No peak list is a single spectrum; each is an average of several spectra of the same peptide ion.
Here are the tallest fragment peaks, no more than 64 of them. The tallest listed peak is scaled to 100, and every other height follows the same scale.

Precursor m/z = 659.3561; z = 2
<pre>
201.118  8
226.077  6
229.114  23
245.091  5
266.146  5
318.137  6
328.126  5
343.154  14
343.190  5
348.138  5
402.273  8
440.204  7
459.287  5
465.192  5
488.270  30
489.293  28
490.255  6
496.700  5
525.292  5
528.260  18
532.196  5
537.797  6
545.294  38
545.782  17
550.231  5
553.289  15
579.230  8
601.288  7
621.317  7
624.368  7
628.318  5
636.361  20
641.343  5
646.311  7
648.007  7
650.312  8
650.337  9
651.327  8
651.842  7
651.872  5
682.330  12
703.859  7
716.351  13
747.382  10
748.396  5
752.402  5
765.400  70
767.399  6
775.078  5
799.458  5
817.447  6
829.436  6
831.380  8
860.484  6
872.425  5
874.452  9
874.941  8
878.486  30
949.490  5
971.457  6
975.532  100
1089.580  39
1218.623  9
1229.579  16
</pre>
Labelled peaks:
- 402.273: y4
- 489.293: y5 +S
- 636.361: y6 +F
- 765.400: y7 +E
- 878.486: y8 +L
- 975.532: y9 +P
- 488.270: y9(2+)
- 1089.580: y10 +N
- 545.294: y10(2+)
- 1218.623: y11 +E
- 229.114: b2 +VE
- 343.154: b3 +N
- 440.204: b4 +P
- 553.289: b5 +L
- 682.330: b6 +E
- 747.382: y7-H2O
- 860.484: y8-H2O
- 601.288: y11-NH3(2+)
- 201.118: a2
- 525.292: a5
- 650.337: precursor-H2O(2+)
- 343.190: internal-SAAL
- 748.396: y7-H2O M+1
Hits:
  VENPLEFSAALK: very strong, 99%
Calculated monoisotopic mass: 1316.6976 Da
Bond coverage: 8 of 11
Stretches of unproven order: A9-K12

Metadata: The analysed material came from Zea mays. Fragmentation: CID.